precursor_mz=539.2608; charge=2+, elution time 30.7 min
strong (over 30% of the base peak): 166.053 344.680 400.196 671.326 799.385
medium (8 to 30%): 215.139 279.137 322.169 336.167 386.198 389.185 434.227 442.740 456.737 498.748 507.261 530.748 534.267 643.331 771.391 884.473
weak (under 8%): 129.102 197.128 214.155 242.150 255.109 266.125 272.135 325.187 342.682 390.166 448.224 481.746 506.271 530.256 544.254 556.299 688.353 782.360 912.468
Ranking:
1) DRVYHQLM(ox)	confident
PTMs: oxidation on M8
Molecular formula: C46H72N14O14S
Calculated mass: 1076.5073 Da
Mass error: -0.2 ppm
Share of listed intensity explained: 78%
Cleavage: one end was not made by the enzyme
Peaks accounted for: 166.053: y1 | 214.155: QL-CO internal | 215.139: y2-CH4SO | 242.150: QL internal | 255.109: b2-NH3 | 266.125: HQ internal | 272.135: b2 | 279.137: y2 | 336.167: b5^2+ | 389.185: y3-H2O | 390.166: y3-NH3 | 400.196: b6^2+ | 448.224: b7-NH3^2+ | 456.737: b7^2+ | 481.746: y7^2+ | 506.271: a4 | 507.261: prec-CH4SO^2+ | 530.256: prec-H2O^2+ | 530.748: prec-NH3^2+ | 534.267: b4 | 544.254: y4 | 556.299: RVYH internal | 643.331: a5 | 671.326: b5 | 771.391: a6 | 782.360: b6-NH3 | 799.385: b6 | 884.473: a7 | 912.468: b7

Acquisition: The protein sample was treated with Asp-N for digestion. For these measurements the instrument was Orbitrap Exploris 480 and fragmentation was done by HCD.